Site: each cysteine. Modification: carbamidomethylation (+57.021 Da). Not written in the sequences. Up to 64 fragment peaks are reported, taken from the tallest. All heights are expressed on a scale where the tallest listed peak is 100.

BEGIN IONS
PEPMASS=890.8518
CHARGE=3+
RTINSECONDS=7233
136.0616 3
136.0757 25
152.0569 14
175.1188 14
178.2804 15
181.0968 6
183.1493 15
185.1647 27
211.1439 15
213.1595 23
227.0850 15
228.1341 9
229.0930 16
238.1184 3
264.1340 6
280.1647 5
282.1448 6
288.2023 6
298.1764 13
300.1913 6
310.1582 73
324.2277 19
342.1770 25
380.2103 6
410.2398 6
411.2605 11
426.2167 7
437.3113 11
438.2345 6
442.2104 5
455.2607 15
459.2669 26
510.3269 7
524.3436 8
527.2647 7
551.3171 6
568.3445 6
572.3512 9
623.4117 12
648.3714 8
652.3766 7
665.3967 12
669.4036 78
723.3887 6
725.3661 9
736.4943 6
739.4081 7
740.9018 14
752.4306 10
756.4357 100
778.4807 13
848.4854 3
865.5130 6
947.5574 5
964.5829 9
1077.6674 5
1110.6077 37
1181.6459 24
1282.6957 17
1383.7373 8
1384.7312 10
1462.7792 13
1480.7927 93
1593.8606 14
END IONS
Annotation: 175.1188: y1, 183.1493: internal PI-CO, 185.1647: a2, 211.1439: internal PI, 213.1595: b2, 228.1341: internal LN, 229.0930: internal NN, 280.1647: internal LSP-H2O, 288.2023: y2, 298.1764: internal LSP, 300.1913: b3, 324.2277: internal PIL, 342.1770: internal LNN, 411.2605: internal LSPI, 426.2167: internal AK[+226.0776], 437.3113: internal PILL, 442.2104: internal K[+226.0776]S, 455.2607: internal LLNN, 459.2669: y4, 510.3269: b5, 527.2647: internal TAK[+226.0776], 572.3512: y5, 623.4117: b6, 652.3766: y6-NH3, 665.3967: internal PILLNN, 669.4036: y6, 725.3661: internal PTTAK[+226.0776], 736.4943: b7, 739.4081: y7-NH3, 740.9018: y12++, 756.4357: y7, 947.5574: b9-NH3, 964.5829: b9, 1077.6674: b10, 1110.6077: y8, 1181.6459: y9, 1282.6957: y10, 1383.7373: y11, 1384.7312: y11 isotope, 1462.7792: y12-H2O, 1480.7927: y12
Hits:
1) VLSPILLNNILPTTAK[+226.0776]SPLGNIR: 90%
Precursor mass error: +1.3 ppm; Intensity explained: 74%; Backbone bonds with an ion: 18 of 22; Species: Mus musculus; Observed mass: 2669.534 Da; Order taken from the database: V1-L2, P4-I5, G20-N21

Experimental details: The sample was sourced from Mus musculus. Proteolytic enzyme: trypsin. Mass spectrometer LTQ Orbitrap, fragmentation HCD.